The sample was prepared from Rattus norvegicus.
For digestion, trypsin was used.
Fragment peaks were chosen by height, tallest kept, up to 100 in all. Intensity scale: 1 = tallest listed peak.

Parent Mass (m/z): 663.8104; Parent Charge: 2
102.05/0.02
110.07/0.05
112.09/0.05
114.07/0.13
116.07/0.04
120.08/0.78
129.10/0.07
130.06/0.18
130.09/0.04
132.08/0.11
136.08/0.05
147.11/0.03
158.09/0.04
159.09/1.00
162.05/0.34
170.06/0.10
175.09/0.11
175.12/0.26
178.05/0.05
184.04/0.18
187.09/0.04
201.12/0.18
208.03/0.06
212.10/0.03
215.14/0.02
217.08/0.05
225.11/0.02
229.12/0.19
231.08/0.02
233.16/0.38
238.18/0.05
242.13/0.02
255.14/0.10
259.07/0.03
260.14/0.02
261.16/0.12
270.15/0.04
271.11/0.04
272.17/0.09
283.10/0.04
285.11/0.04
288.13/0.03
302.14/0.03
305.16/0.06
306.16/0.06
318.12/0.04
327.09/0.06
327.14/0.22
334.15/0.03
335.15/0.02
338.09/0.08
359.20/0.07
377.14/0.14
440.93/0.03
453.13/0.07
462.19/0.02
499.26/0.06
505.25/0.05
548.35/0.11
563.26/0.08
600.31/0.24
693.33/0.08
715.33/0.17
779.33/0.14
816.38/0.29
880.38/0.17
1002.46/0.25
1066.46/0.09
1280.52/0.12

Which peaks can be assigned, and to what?
imm. R-NH3 (112.09); imm. F (120.08); y1-NH3+ (158.09); imm. W (159.09); y1+ (175.12); int. TD (217.08); a2+ (233.16); y2-NH3+ (255.14); int. WT-CO (260.14); b2+ (261.16); y2+ (272.17); int. WT (288.13); int. FW-CO (306.16); int. FW (334.15); y3+ (359.20); y5-CH4SO+ (499.26); y5+ (563.26); y6-CH4SO+ (600.31); y7-CH4SO+ (715.33); y7+ (779.33); y8-CH4SO+ (816.38); y8+ (880.38); y9-CH4SO+ (1002.46); y9+ (1066.46)

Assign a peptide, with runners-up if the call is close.
LFWTDTGM(+15.99)SPR (99%)